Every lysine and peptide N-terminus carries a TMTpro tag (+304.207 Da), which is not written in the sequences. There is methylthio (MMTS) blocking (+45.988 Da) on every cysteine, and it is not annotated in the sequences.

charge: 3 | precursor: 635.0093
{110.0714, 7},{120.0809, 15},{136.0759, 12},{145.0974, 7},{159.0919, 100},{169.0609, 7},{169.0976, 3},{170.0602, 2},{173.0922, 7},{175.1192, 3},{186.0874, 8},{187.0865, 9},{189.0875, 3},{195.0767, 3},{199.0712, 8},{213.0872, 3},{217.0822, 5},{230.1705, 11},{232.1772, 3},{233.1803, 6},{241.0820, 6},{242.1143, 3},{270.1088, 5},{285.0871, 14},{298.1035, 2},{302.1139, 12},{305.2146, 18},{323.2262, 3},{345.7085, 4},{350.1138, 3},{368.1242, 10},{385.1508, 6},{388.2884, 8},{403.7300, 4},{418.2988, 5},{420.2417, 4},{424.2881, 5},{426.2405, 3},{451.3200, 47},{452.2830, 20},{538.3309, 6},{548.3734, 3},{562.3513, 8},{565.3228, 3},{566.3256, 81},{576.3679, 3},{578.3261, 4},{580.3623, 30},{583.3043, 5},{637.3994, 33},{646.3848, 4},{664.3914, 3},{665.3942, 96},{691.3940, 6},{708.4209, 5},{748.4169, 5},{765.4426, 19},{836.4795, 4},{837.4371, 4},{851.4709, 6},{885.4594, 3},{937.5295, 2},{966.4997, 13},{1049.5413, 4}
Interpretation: FNVWDTAGQEK
Confidence: 99%
Modifications: only the fixed ones; Molecular formula: C74[13C]14H133N17[15N]4O25; Precursor error: -3.8 ppm; Protein match: GTP-binding nuclear protein Ran (RAN, P62826); Residues: 61-71; Organism: Homo sapiens; Neutral mass: 1902.006 Da; Order not shown by the fragments: none
Explained peaks:
- 451.32: y1 +K
- 580.36: y2 +E
- 708.42: y3 +Q
- 765.44: y4 +G
- 836.48: y5 +A
- 937.53: y6 +T
- 452.28: b1 +F
- 566.33: b2 +N
- 665.39: b3 +V
- 851.47: b4 +W
- 966.50: b5 +D
- 562.35: y2-H2O
- 691.39: y3-NH3
- 345.71: y3-H2O^2
- 748.42: y4-NH3
- 1049.54: b6-H2O
- 424.29: a1
- 538.33: a2
- 637.40: a3
- 145.10: internal-TA-CO
- 173.09: internal-TA
- 186.09: internal-GQ
- 189.09: internal-DT-CO
- 199.07: internal-DT-H2O
- 217.08: internal-DT
- 302.11: internal-WD
- 120.08: Imm-F
- 159.09: Imm-W
- 305.21: cleaved tag

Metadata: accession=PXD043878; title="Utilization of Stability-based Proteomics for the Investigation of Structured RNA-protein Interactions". The sample material stems from Homo sapiens. The sample: strain: LNCaP; material: nuclear lysate. Digestion protease: trypsin. Setup: Orbitrap Exploris 480, HCD.